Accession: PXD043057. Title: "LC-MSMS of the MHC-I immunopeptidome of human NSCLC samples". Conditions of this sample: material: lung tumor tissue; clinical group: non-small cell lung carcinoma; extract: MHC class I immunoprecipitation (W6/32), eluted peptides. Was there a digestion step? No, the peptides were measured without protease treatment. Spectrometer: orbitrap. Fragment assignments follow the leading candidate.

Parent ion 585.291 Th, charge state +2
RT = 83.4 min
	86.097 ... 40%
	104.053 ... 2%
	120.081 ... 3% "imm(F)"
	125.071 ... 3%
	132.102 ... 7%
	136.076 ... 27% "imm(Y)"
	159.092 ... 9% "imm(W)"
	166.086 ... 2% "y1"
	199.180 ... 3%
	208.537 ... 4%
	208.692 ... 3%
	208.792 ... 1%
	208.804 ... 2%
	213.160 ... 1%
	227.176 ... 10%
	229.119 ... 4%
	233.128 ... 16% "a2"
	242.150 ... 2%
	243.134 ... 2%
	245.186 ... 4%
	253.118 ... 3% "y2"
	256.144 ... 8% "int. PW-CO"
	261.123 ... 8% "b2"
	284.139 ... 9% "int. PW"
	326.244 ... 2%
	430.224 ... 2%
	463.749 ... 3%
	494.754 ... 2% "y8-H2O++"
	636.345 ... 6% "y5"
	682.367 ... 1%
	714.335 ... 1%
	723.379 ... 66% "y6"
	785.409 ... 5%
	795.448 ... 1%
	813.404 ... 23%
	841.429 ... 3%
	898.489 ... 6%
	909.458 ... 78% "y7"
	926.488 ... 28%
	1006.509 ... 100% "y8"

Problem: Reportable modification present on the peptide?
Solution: No, there is none to report.

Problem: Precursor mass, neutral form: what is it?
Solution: In daltons, 1168.567, from (m/z − 1.00728) × 2.

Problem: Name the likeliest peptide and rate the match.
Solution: YPWSQRVSF
Certainty: near certain, 99%